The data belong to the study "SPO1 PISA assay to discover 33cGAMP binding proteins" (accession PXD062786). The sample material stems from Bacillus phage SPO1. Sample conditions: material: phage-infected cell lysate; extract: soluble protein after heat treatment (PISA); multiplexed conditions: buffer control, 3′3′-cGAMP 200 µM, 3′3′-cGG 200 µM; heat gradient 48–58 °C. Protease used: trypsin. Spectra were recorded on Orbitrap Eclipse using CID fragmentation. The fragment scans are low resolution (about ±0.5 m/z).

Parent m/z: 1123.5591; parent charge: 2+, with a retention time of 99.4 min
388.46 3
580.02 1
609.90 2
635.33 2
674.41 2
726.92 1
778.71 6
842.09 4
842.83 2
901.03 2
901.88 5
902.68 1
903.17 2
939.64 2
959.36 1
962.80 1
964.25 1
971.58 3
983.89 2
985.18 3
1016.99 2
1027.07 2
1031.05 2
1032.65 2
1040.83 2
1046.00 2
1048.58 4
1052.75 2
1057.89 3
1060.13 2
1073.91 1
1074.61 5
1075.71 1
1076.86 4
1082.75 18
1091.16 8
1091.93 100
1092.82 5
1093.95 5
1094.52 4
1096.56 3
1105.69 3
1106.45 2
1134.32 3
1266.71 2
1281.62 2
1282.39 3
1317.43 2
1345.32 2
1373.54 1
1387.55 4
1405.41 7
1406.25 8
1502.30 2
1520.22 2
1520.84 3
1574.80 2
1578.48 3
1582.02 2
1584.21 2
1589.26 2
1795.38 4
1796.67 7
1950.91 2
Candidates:
1. (tmtpro)-M(ox)FQDSSLSESYAEK(tmtpro) [90%]
Precursor mass error: -1.5 ppm | Matched intensity: 5% | Bonds covered: 2 of 13 | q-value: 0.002 | Neutral mass: 2245.104 Da
Peak identities:
  842.09 b4
  1795.38 b13
  1387.55 y10-17
  1578.48 b11-17